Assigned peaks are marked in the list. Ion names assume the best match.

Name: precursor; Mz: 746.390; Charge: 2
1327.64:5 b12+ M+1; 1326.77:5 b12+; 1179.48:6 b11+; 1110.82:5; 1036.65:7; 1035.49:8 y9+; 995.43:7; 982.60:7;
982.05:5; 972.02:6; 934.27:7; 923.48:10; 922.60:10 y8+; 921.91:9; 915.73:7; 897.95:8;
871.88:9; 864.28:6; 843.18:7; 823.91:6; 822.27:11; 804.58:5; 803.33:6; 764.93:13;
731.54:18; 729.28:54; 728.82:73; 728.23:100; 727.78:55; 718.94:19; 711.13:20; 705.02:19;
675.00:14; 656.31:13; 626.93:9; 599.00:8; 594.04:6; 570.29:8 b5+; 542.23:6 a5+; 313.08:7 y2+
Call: VDEILGPLNEVFF, 55%
Neutral mass: 1490.765 Da

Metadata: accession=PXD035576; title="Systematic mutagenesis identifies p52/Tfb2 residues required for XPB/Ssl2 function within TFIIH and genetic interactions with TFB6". The specimen is from Saccharomyces cerevisiae. Experimental condition: material: Rad3-protein A immunoprecipitate (TFIIH) from whole-cell extract; medium: CSM minus leucine; extract: IgG pull-down, TEV elution, trypsin digest. Digestion: trypsin. Acquired on Orbitrap Eclipse. Fragment m/z values are accurate only to about 0.5.